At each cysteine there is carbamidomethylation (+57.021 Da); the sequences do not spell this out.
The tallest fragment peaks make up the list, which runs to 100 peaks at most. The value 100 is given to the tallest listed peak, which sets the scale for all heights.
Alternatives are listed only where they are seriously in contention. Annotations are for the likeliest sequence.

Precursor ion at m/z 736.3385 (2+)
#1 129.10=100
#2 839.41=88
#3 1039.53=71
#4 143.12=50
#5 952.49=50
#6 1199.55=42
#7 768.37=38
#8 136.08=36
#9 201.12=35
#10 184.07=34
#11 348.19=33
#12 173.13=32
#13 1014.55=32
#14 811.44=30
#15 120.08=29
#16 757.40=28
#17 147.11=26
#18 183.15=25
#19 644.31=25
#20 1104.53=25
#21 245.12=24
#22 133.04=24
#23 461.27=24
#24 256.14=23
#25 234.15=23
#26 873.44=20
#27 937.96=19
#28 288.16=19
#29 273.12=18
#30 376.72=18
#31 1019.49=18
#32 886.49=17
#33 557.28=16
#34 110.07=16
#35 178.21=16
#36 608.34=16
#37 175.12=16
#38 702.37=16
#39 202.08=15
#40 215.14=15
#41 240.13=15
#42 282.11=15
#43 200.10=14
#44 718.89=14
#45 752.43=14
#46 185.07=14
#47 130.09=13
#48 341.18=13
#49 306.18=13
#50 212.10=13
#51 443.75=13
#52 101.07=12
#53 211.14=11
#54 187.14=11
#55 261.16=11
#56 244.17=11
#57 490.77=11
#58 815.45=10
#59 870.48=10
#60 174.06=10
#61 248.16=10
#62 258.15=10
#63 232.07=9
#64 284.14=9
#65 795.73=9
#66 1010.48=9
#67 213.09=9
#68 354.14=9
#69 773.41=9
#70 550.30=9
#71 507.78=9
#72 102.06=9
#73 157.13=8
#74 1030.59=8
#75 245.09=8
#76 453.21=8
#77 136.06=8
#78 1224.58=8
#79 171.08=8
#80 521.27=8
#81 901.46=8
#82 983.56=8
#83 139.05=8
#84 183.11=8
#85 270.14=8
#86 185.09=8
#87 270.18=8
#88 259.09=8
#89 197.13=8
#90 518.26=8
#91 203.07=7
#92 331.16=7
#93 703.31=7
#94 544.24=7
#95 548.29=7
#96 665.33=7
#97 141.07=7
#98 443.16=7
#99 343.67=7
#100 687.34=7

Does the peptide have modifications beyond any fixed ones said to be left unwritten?
No modifications to list.

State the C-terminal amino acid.
Lysine, K.

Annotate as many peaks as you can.
147.11: y1, 234.15: y2, 348.19: y3, 461.27: y4, 608.34: y5, 768.37: y6, 839.41: y7, 952.49: y8, 1039.53: y9, 1199.55: y10, 202.08: b3, 273.12: b4, 129.10: y1-H2O, 130.09: y1-NH3, 331.16: y3-NH3, 184.07: b3-H2O, 245.12: a4, 120.08: imm F, 133.04: imm C(cam)

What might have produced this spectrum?
GSGACSLACFLNSK (very high, 99%)

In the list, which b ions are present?
b3 and b4.

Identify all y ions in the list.
y1, y2, y3, y4, y5, y6, y7, y8, y9 and y10.

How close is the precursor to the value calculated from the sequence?
The deviation from the calculated m/z of 736.3370 is +2.0 ppm.

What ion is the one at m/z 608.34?
The ion y5 gives the peak at m/z 608.34; it corresponds to the last 5 residues (FLNSK), charge 1+.